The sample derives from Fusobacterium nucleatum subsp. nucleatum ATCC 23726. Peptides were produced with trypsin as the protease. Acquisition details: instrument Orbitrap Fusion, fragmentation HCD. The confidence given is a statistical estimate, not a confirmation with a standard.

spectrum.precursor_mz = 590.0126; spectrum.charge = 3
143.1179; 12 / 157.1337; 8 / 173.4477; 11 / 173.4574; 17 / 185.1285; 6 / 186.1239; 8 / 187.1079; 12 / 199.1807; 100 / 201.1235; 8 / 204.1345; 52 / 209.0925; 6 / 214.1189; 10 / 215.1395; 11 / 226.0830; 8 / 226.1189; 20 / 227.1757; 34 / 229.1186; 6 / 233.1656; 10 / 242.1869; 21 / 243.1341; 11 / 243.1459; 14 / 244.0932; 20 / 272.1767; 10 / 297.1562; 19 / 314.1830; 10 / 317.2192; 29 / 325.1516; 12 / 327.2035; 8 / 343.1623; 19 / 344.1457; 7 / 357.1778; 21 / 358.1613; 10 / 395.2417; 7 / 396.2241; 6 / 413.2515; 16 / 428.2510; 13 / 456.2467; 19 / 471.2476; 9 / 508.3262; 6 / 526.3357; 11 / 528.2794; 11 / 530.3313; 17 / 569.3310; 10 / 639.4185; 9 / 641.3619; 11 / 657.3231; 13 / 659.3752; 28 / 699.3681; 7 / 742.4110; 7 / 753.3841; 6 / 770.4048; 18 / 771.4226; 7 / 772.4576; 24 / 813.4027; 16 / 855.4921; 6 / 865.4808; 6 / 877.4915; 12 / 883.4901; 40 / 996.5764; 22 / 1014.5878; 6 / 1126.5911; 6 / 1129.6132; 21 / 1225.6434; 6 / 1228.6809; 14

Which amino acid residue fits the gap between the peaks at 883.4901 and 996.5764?
The observed gap, 113.0863, agrees with the residue mass of leucine or isoleucine (L/I), 113.0841.

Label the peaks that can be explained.
157.1337 int(LA-CO), 185.1285 int(LA), 186.1239 y2-H2O+, 187.1079 y2-NH3+, 199.1807 a2+, 204.1345 y2+, 214.1189 int(NV), 215.1395 int(EI-CO), 226.0830 int(EN-H2O), 227.1757 b2+, 242.1869 int(LK), 243.1341 int(EI), 243.1459 int(NK), 244.0932 int(EN), 314.1830 int(ANK), 317.2192 y3+, 325.1516 int(ENV-H2O), 327.2035 int(NVL), 343.1623 int(ENV), 344.1457 int(VDE), 357.1778 int(IEN), 358.1613 int(DEI), 413.2515 int(ANKV), 456.2467 int(IENV), 471.2476 int(DEII), 530.3313 y5+, 639.4185 b6+, 641.3619 y6-H2O+, 659.3752 y6+, 772.4576 y7+, 855.4921 a8+, 865.4808 b8-H2O+, 883.4901 b8+, 996.5764 b9+, 1014.5878 y9+, 1129.6132 y10+, 1228.6809 y11+

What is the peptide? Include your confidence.
  ILANKVDEIIENVLKG (99%)

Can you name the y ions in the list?
y2, y3, y5, y6, y7, y9, y10 and y11.